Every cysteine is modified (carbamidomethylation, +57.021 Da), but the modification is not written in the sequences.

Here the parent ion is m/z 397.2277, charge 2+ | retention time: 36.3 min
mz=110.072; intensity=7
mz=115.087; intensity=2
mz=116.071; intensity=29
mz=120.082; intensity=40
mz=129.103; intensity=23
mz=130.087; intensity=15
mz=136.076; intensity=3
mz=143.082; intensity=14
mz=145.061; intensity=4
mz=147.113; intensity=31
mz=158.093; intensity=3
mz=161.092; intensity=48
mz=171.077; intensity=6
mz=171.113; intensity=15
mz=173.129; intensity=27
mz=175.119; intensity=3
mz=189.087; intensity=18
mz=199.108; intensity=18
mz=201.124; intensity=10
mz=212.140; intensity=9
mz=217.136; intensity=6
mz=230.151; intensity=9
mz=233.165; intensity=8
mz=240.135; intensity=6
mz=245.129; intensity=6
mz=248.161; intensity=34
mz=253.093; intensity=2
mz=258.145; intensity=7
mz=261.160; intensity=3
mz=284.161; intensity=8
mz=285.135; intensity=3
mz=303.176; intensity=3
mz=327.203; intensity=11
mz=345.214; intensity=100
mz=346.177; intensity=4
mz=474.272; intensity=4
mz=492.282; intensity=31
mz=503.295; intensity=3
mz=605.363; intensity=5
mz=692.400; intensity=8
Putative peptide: TSLFPTK
Chance of being right: 99%
Not ruled out: none
Theoretical neutral mass: 792.4382 Da; Explained intensity: 82%; Cleavages seen: 6 of 6; Observed mass: 792.441 Da; Order not fixed by the main ion series: none
Labelled peaks:
mz=110.072; intensity=7; ann=n/a
mz=115.087; intensity=2; ann=n/a
mz=116.071; intensity=29; ann=n/a
mz=120.082; intensity=40; ann=F immonium
mz=129.103; intensity=23; ann=y1-H2O
mz=130.087; intensity=15; ann=y1-NH3
mz=136.076; intensity=3; ann=n/a
mz=143.082; intensity=14; ann=n/a
mz=145.061; intensity=4; ann=n/a
mz=147.113; intensity=31; ann=y1
mz=158.093; intensity=3; ann=n/a
mz=161.092; intensity=48; ann=a2
mz=171.077; intensity=6; ann=b2-H2O
mz=171.113; intensity=15; ann=internal-PT-CO
mz=173.129; intensity=27; ann=internal-SL-CO
mz=175.119; intensity=3; ann=n/a
mz=189.087; intensity=18; ann=b2
mz=199.108; intensity=18; ann=internal-PT
mz=201.124; intensity=10; ann=internal-SL
mz=212.140; intensity=9; ann=n/a
mz=217.136; intensity=6; ann=n/a
mz=230.151; intensity=9; ann=y2-H2O
mz=233.165; intensity=8; ann=internal-LF-CO
mz=240.135; intensity=6; ann=n/a
mz=245.129; intensity=6; ann=internal-FP
mz=248.161; intensity=34; ann=y2
mz=253.093; intensity=2; ann=n/a
mz=258.145; intensity=7; ann=n/a
mz=261.160; intensity=3; ann=internal-LF
mz=284.161; intensity=8; ann=b3-H2O
mz=285.135; intensity=3; ann=n/a
mz=303.176; intensity=3; ann=n/a
mz=327.203; intensity=11; ann=y3-H2O
mz=345.214; intensity=100; ann=y3
mz=346.177; intensity=4; ann=internal-FPT
mz=474.272; intensity=4; ann=y4-H2O
mz=492.282; intensity=31; ann=y4
mz=503.295; intensity=3; ann=n/a
mz=605.363; intensity=5; ann=y5
mz=692.400; intensity=8; ann=y6

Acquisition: The sample: material: cell pellet. Protein cleavage by trypsin. Run on Q Exactive.